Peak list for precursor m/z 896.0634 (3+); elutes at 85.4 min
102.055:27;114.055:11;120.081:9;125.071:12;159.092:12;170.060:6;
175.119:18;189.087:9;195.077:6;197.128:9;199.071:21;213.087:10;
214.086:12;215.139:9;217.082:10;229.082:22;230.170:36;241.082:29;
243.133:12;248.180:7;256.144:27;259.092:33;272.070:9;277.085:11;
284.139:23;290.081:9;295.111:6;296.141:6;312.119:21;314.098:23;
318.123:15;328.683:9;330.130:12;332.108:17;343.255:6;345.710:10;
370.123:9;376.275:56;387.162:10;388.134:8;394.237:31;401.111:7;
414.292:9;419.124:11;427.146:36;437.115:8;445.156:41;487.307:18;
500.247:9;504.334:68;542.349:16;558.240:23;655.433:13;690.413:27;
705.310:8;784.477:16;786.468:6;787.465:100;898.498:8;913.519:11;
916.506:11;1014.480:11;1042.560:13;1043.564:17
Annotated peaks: Imm-E at 102.06, b1 at 114.06, Imm-F at 120.08, Imm-W at 159.09, int. DT-CO at 189.09, int. DT-H2O at 199.07, int. EL-CO at 215.14, int. DT at 217.08, b2 at 229.08, cleaved tag at 230.17, int. EE-H2O at 241.08, int. EL at 243.13, int. PW-CO at 256.14, int. EE at 259.09, int. EC[Carbamidomethyl]-H2O at 272.07, int. M[Oxidation]E at 277.09, int. PW at 284.14, int. EC[Carbamidomethyl] at 290.08, int. FM[Oxidation] at 295.11, b3-H2O at 312.12, int. DTD-H2O at 314.10, b3 at 330.13, int. DTD at 332.11, y3²⁺ at 345.71, int. EEE-H2O at 370.12, y1 at 376.28, int. EEE at 388.13, y4²⁺ at 394.24, int. EC[Carbamidomethyl]E-H2O at 401.11, int. EC[Carbamidomethyl]E at 419.12, b4-H2O at 427.15, int. M[Oxidation]EC[Carbamidomethyl] at 437.12, b4 at 445.16, y2-NH3 at 487.31, y2 at 504.33, b5 at 558.24, y3 at 690.41, b6 at 705.31, y4 at 787.47, y5-H2O at 898.50, y5 at 916.51
Putative peptide: [Acetyl]-ADTDLFM[Oxidation]EC[Carbamidomethyl]EEEELEPWQK[TMT6plex] - near certain, 99%
Elemental formula: C113[13C]4H173N24[15N]O43S2 | Precursor mass error: +0.7 ppm | Share of listed intensity explained: 78% | Cleavages seen: 11 of 18 | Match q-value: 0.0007 | Protein: Pogo transposable element with ZNF domain (Pogz, Q8BZH4) | Position in protein: 2-20 | Stretches of unproven order: M7-L14

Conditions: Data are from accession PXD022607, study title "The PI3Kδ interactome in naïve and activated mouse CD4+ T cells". The material is from Mus musculus. Sample conditions: material: CD4+ T cell blasts; extract: streptavidin affinity purification; mixed: p110δ-AviTag vs control pull-down, unstimulated vs TCR-stimulated. Protein cleavage by trypsin. MS2 spectra: HCD, acquired on Q Exactive Plus.